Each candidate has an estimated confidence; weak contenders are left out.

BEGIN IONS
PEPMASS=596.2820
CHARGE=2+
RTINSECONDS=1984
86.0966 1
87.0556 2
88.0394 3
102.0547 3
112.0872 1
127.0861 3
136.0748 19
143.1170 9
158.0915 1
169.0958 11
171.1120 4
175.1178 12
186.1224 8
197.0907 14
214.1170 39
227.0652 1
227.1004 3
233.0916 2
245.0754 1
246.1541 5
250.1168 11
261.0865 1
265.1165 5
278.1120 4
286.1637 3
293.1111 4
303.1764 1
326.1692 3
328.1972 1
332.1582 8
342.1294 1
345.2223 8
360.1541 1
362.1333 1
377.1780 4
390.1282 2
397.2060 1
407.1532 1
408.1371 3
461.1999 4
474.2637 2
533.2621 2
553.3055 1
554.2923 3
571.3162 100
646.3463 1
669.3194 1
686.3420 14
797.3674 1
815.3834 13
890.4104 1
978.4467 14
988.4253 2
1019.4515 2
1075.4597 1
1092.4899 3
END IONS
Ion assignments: [(87.0556, "Imm-N"), (88.0394, "Imm-D"), (102.0547, "Imm-E"), (112.0872, "Imm-R-NH3"), (136.0748, "Imm-Y"), (143.1170, "int. VA-CO"), (158.0915, "y(1)-NH3"), (171.1120, "int. VA"), (175.1178, "y(1)"), (186.1224, "a(2)"), (197.0907, "b(2)-NH3"), (214.1170, "b(2)"), (227.0652, "int. ED-H2O"), (227.1004, "int. PE"), (245.0754, "int. ED"), (246.1541, "y(2)"), (250.1168, "int. NY-CO"), (265.1165, "int. YE-CO"), (278.1120, "int. NY"), (286.1637, "y(5)++"), (293.1111, "int. YE"), (326.1692, "int. PEV"), (328.1972, "y(3)-NH3"), (342.1294, "int. EDP"), (345.2223, "y(3)"), (360.1541, "b(3)-NH3"), (377.1780, "b(3)"), (390.1282, "int. YED-H2O"), (397.2060, "int. PEVA"), (407.1532, "int. NYE"), (408.1371, "int. YED"), (474.2637, "y(4)"), (553.3055, "y(5)-H2O"), (554.2923, "y(5)-NH3"), (571.3162, "y(5)"), (669.3194, "y(6)-NH3"), (686.3420, "y(6)"), (797.3674, "y(7)-H2O"), (815.3834, "y(7)"), (978.4467, "y(8)"), (1075.4597, "y(9)-NH3"), (1092.4899, "y(9)")]
Best candidate: VNYEDPEVAR (almost certain)
Modifications: none; Elemental formula: C51H78N14O19; Precursor mass error: -6.1 ppm; Share of listed intensity explained: 89%; Species: Nitrospira moscoviensis; Order taken from the database: none

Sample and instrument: The origin of the sample is Nitrospira moscoviensis. Sample conditions: run type: fraction series; strain: M-1; genome: NZ_CP011801.1; material: cells; medium: NOB mineral salts medium with nitrite; setting: membrane bioreactor, steady state; extract: soluble protein fraction, high pH reversed-phase fractionated; fraction: high pH fraction 1. Peptides were produced with trypsin as the protease. Data acquired on Q Exactive.